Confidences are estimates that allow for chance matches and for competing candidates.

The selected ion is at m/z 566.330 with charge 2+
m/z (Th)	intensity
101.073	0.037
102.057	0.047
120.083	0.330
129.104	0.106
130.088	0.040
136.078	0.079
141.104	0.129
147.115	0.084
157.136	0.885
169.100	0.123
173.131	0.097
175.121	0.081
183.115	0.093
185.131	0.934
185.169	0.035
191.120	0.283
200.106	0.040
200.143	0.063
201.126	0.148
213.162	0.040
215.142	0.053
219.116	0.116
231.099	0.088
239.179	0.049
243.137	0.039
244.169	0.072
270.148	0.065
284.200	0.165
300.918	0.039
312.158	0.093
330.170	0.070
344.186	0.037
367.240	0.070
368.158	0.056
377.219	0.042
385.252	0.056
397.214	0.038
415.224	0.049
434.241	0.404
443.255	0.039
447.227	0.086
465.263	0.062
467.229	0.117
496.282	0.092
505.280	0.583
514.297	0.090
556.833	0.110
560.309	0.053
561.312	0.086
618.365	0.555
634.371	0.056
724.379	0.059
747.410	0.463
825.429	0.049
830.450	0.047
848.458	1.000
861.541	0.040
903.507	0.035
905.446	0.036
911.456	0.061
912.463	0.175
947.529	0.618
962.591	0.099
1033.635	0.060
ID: AIVTEIAGTTR 99%
Formula: C48H86N14O17 | Stretches of unproven order: A1-I2
Ion assignments: imm E 102.06 | a2 157.14 | internal VT-CO 173.13 | y1 175.12 | internal VT-H2O 183.12 | b2 185.13 | internal IV-CO 185.17 | internal VT 201.13 | internal IV 213.16 | internal EI-CO 215.14 | internal TE 231.10 | internal EI 243.14 | b3 284.20 | internal VTE-H2O 312.16 | internal VTE 330.17 | internal TEI 344.19 | b4-H2O 367.24 | y3 377.22 | b4 385.25 | internal TEIA 415.22 | y4 434.24 | internal IVTE 443.26 | y9-H2O²⁺ 465.26 | b5-H2O 496.28 | y5 505.28 | b5 514.30 | y6 618.37 | y7 747.41 | y8-H2O 830.45 | y8 848.46 | y9 947.53

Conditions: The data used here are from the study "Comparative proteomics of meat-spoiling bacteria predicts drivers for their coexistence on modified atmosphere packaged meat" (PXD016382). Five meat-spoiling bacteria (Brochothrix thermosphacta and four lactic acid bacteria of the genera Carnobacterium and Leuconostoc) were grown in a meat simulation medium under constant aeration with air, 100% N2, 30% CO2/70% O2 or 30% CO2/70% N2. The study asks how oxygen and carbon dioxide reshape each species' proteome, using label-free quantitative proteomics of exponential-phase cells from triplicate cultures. Recorded for this sample: material: bacterial cells; medium: meat simulation medium; time: exponential growth phase. Protease for the digest: trypsin. Precursors were fragmented using HCD; instrument: Q Exactive HF-X.